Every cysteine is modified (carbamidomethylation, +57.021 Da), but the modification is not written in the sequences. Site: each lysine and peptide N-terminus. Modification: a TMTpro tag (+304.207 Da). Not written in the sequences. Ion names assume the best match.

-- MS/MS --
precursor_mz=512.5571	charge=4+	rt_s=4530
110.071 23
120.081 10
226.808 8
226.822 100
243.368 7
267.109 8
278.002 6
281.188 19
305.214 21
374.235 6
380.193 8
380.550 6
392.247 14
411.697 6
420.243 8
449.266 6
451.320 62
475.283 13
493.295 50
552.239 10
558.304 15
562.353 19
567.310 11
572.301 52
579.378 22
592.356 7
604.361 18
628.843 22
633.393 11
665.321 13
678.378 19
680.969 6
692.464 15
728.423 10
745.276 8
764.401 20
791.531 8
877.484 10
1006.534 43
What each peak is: [(110.071, "Imm-H"), (267.109, "internal EH"), (305.214, "cleaved tag"), (380.193, "internal LEH"), (392.247, "b1"), (451.320, "y1"), (475.283, "b2-H2O"), (493.295, "b2"), (562.353, "y2-NH3"), (572.301, "b8++"), (579.378, "y2"), (592.356, "b3"), (628.843, "b9++"), (633.393, "y8-H2O++"), (678.378, "b10++"), (692.464, "y3"), (728.423, "y10++"), (764.401, "b5"), (791.531, "y4"), (877.484, "b6"), (1006.534, "b7")]
Call: STVDGLEHLVIQK [99%]
Elemental formula: C79[13C]14H157N19[15N]4O27 | Calculated mass: 2046.1970 Da | Error: +1.1 ppm | Bonds covered: 11 of 12 | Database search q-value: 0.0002 | From protein: 3,4-dihydroxy-2-butanone 4-phosphate synthase (ribA, Q6MIV8) | Taxon: Bdellovibrio bacteriovorus | Observed mass: 2046.199 Da

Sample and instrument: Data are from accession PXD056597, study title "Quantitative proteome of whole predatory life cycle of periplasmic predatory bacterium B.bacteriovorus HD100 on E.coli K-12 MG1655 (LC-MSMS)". Sample source (organism): Bdellovibrio bacteriovorus HD100. The protease used was trypsin. Spectra were acquired on Orbitrap Fusion Lumos.